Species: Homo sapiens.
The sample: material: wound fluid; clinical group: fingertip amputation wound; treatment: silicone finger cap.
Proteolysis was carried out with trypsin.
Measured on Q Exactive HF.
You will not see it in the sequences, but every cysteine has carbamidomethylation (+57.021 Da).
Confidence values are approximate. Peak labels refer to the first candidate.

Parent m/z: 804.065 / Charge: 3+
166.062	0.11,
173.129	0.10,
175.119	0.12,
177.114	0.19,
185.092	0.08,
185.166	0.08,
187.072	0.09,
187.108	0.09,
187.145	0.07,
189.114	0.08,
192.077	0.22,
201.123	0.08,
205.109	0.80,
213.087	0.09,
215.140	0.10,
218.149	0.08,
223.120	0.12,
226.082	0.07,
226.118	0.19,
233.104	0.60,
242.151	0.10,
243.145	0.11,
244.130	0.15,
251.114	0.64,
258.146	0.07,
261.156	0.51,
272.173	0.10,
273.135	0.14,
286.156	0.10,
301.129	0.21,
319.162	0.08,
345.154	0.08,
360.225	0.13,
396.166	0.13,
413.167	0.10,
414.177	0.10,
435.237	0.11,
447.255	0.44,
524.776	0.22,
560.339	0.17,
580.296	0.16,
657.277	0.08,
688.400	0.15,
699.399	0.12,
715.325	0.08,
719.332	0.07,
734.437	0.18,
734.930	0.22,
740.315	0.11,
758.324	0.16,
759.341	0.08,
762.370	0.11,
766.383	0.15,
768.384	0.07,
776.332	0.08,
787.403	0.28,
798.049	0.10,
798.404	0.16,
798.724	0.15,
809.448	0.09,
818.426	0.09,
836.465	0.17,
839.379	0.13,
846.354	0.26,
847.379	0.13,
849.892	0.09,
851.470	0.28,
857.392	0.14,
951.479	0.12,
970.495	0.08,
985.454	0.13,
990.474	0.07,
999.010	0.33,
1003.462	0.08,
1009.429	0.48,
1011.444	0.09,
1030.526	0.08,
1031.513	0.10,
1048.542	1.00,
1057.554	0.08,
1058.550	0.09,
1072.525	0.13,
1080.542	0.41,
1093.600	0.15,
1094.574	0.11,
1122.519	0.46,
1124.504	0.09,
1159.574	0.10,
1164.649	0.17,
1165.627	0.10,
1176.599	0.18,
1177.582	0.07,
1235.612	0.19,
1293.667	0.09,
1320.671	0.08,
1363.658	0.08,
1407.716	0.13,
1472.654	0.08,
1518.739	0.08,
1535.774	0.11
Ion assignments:
261.156 y2 +NK
360.225 y3 +V
447.255 y4 +S
560.339 y5 +I
688.400 y6 +Q
851.470 y7 +Y
1093.600 y9 +NK
1164.649 y10 +A
1293.667 y11 +E
1407.716 y12 +N
1535.774 y13 +Q
768.384 y13++
970.495 y17++
999.010 y18++ +G
1080.542 y19++ +Y
766.383 y20+++ +H
251.114 b2 +[Acetyl]-AH
414.177 b3 +Y
776.332 b7
1003.462 b9 +VQ
243.145 y2-H2O
244.130 y2-NH3
1518.739 y13-NH3
233.104 b2-H2O
396.166 b3-H2O
657.277 b6-H2O
758.324 b7-H2O
857.392 b8-H2O
985.454 b9-H2O
223.120 a2
Leading candidate: [Acetyl]-AHYGGFTVQNEANKYQISVNK
Estimated probability: 0.85
Backbone bonds with an ion: 16 of 20
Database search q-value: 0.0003
Source protein: Fibrinogen beta chain (FGB, P02675)
Residues: 354-374
Species: Homo sapiens
Order taken from the database: G5-T7, N13-K14, N20-K21